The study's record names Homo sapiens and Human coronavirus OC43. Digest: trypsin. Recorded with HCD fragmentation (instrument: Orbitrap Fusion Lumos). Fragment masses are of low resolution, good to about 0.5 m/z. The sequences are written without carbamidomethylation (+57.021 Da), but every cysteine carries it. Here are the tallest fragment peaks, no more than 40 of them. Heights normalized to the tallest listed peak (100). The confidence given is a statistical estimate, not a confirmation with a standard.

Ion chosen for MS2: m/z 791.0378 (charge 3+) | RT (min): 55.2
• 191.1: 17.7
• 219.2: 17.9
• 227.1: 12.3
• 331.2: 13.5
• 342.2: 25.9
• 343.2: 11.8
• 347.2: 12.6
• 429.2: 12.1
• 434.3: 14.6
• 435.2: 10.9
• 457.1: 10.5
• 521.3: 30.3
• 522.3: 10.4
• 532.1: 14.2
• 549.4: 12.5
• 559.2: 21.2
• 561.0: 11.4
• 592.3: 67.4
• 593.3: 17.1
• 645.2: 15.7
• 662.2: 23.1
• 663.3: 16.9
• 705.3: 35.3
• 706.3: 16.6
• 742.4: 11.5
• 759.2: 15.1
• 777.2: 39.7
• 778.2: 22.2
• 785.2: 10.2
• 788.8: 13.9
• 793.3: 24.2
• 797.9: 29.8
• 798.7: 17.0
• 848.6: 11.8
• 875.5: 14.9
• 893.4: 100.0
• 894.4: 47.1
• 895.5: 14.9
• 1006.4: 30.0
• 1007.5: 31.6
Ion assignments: 347.2 (y3 +SLK), 434.3 (y4 +S), 521.3 (y5 +S), 592.3 (y6 +A), 705.3 (y7 +L), 893.4 (y9 +TS), 1006.4 (y10 +L), 797.9 (y15(2+)), 219.2 (b2 +AF), 662.2 (b6), 777.2 (b7 +D), 875.5 (y9-18), 532.1 (b5-17), 645.2 (b6-17), 759.2 (b7-18), 191.1 (a2), 785.2 (prec-18(3+)), 522.3 (y5 isotope), 593.3 (y6 isotope), 706.3 (y7 isotope), 778.2 (b7 isotope), 894.4 (y9 isotope)
Peptide call: AFSENLDPEDSCLTSLASSSLK
Conf.: secure
PTMs: only the fixed ones; Molecular formula: C99H159N25O40S; Monoisotopic mass: 2370.0897 Da; Mass error: +0.8 ppm; Intensity explained: 68%; From protein: Microtubule-associated protein 9 (MAP9, Q49MG5); Position in protein: 228-249; Observed mass: 2370.092 Da; Residues whose order the peaks leave open: A1-F2, S3-L6, P8-C12, T14-S15, S20-K22